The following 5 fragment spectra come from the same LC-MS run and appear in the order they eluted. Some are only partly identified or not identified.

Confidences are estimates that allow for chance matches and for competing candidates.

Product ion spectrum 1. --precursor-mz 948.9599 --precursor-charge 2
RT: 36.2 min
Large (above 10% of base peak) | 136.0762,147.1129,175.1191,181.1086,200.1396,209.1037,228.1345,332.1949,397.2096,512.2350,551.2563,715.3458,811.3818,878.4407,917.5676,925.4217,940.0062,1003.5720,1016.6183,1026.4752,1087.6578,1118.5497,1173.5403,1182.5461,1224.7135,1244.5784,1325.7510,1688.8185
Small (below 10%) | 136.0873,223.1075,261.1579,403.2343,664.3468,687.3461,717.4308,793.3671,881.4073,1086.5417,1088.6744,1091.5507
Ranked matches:
- HAPSFLAFTNPTTN(+0.98)SYK, high, 98%
Elemental formula: C87H125N21O27; Calculated mass: 1895.9054 Da; Error: -0.1 ppm; Observed mass: 1895.905 Da
Interpreted peaks: 147.1129 y1 +K; 397.2096 y3 +SY; 512.2350 y4 +N(+0.98); 811.3818 y7 +PTT; 925.4217 y8 +N; 1026.4752 y9 +T; 1173.5403 y10 +F; 1244.5784 y11 +A; 1688.8185 y15; 209.1037 b2 +HA; 1086.5417 b10; 793.3671 y7-18; 181.1086 a2; 261.1579 internal FL; 332.1949 internal FLA; 136.0762 imm. Y

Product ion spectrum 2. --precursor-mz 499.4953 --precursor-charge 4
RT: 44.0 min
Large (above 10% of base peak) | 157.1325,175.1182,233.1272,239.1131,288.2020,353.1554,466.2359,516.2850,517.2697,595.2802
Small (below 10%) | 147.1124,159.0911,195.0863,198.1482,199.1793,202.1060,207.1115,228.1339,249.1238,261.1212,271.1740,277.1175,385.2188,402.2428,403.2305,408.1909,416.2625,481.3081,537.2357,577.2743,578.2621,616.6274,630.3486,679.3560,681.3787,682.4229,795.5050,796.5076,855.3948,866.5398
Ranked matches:
- THNLEPYFESFINN(+0.98)LR, medium, 70%
- THNLEPYFESFIN(+0.98)NLR, very low, 25%
Observed mass: 1993.952 Da
Interpreted peaks for the leading candidate: 175.1182 y1 +R; 288.2020 y2 +L; 403.2305 y3 +N(+0.98); 517.2697 y4 +N; 630.3486 y5 +I; 239.1131 b2 +TH; 353.1554 b3 +N; 466.2359 b4 +L; 595.2802 b5 +E; 855.3948 b7 +PY; 271.1740 y2-17; 385.2188 y3-18; 577.2743 b5-18; 228.1339 internal NL; 233.1272 internal PY-28; 249.1238 internal FE-28; 261.1212 internal PY; 277.1175 internal FE; 408.1909 internal PYF; 537.2357 internal EPYF

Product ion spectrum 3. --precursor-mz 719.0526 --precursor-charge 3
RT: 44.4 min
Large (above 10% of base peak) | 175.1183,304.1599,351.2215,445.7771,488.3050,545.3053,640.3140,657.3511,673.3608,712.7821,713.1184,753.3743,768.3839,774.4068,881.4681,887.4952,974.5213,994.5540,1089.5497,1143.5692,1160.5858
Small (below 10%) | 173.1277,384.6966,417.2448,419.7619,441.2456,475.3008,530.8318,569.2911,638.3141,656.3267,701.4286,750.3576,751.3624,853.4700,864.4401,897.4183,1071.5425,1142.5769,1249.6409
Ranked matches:
- KPEVDAQLIADSITQQLER via the M+1 peak, high, 99%
Elemental formula: C92H156N26O33; Calculated mass: 2153.1328 Da; Observed mass: 2154.136 Da (M+1 peak)
Interpreted peaks: 175.1183 y1 +R; 304.1599 y2 +E; 417.2448 y3 +L; 545.3053 y4 +Q; 673.3608 y5 +Q; 774.4068 y6 +T; 887.4952 y7 +I; 974.5213 y8 +S; 1089.5497 y9 +D; 1160.5858 y10 +A; 569.2911 b5; 768.3839 b7 +AQ; 384.6966 b7^2; 881.4681 b8 +L; 994.5540 b9 +I; 1071.5425 y9-18; 1142.5769 y10-18; 1143.5692 y10-17; 751.3624 b7-17; 864.4401 b8-17; 1249.6409 b12-18; 853.4700 a8

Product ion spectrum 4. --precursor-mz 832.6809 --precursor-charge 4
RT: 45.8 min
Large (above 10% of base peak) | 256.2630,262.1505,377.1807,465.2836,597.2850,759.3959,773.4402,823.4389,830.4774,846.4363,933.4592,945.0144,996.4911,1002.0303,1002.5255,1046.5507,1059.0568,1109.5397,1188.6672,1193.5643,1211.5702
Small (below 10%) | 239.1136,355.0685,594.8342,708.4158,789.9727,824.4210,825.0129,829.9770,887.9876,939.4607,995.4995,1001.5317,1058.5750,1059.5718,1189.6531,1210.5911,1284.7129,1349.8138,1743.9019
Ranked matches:
- IITHPNFN(+0.98)GNTLDNDIM(+15.99)LIKLSSPATLN(+0.98)SR, medium, 70%
- IITHPN(+0.98)FNGNTLDNDIM(+15.99)LIKLSSPATLN(+0.98)SR, very low, 10%
Observed mass: 3326.694 Da
Interpreted peaks for the leading candidate: 262.1505 y2 +SR; 377.1807 y3 +N(+0.98); 759.3959 y7; 846.4363 y8 +S; 933.4592 y9 +S; 1046.5507 y10 +L; 1059.5718 y19^2; 465.2836 b4; 823.4389 b7 +PNF; 995.4995 b9 +N(+0.98)G; 1109.5397 b10 +N; 1210.5911 b11 +T; 1193.5643 b11-17; 597.2850 b11-17^2; 239.1136 internal TH

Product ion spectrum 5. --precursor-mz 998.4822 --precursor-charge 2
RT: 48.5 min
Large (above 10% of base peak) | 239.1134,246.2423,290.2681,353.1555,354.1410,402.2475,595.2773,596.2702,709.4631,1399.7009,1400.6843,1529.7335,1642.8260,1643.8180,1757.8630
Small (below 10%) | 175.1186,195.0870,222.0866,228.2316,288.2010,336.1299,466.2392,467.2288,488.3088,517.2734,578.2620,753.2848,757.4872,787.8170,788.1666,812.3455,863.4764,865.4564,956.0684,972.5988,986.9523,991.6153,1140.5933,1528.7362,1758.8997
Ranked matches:
- THN(+0.98)LEPYFESFIN(+0.98)NLR, fairly high, 85%
Elemental formula: C91H130N22O29; Calculated mass: 1994.9374 Da; Error: +6.2 ppm; Observed mass: 1994.950 Da
Interpreted peaks: 175.1186 y1 +R; 288.2010 y2 +L; 402.2475 y3 +N; 517.2734 y4 +N(+0.98); 1400.6843 y11; 1529.7335 y12 +E; 1642.8260 y13 +L; 1757.8630 y14 +N(+0.98); 239.1134 b2 +TH; 354.1410 b3 +N(+0.98); 467.2288 b4 +L; 596.2702 b5 +E; 336.1299 b3-18; 578.2620 b5-18; 1643.8180 y13 M+1

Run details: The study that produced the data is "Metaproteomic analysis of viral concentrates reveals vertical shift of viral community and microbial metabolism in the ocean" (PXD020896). Seawater (100 L) filtered through 0.7 and 0.2 µm filters and concentrated by 10 kDa tangential flow filtration; proteins precipitated with TCA/acetone, trypsin-digested, fractionated by SCX and analysed by nano-LC on a Q Exactive using data-dependent HCD, label-free. Conditions of this sample: organism: marine metagenome; material: seawater viral concentrate; extract: exoproteins 10 kDa to 0.2 µm, TCA/acetone precipitated. The sample was digested using trypsin. Spectra were acquired by HCD fragmentation; the instrument was Q Exactive.